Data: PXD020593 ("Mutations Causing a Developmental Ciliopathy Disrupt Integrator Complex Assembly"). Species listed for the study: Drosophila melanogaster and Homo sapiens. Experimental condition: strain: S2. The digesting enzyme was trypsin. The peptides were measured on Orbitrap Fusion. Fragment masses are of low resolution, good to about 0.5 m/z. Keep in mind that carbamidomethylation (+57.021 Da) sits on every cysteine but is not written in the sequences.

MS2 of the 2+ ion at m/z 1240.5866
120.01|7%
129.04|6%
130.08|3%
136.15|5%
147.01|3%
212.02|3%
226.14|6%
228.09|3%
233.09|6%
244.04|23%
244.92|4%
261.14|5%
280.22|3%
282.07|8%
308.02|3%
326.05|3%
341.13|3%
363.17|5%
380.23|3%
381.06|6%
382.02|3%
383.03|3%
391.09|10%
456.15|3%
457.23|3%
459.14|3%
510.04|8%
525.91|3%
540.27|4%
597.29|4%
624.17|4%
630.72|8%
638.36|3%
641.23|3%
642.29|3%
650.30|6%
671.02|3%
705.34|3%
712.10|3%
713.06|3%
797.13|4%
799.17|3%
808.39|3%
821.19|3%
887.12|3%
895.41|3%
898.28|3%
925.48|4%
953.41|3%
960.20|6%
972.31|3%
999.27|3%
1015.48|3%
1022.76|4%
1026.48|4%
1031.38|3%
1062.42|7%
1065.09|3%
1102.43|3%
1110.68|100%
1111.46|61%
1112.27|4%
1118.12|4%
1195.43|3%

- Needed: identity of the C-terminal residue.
  Lysine, K.

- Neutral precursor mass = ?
  2479.159 Da, where the mass equals 2 times (m/z − 1.00728).

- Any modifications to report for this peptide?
  No, none to report.

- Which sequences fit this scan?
  LFPPSVESGWGEYAYFCVFPK
Conf.: 99%

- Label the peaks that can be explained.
  immonium F (120.01), y1-H2O+ (129.04), immonium Y (136.15), y1+ (147.01), y2-H2O+ (226.14), a2+ (233.09), y2+ (244.04), b2+ (261.14), y3+ (391.09), b6+ (641.23), y5+ (650.30), y8+ (1031.38), y19++ (1110.68)

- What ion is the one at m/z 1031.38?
  The ion observed at m/z 1031.38 is y8+. It represents the last 8 residues (AYFCVFPK), charge 1+.

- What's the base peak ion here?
  Assignment for m/z 1110.68: y19++, i.e. the last 19 residues (PPSVESGWGEYAYFCVFPK), charge 2+.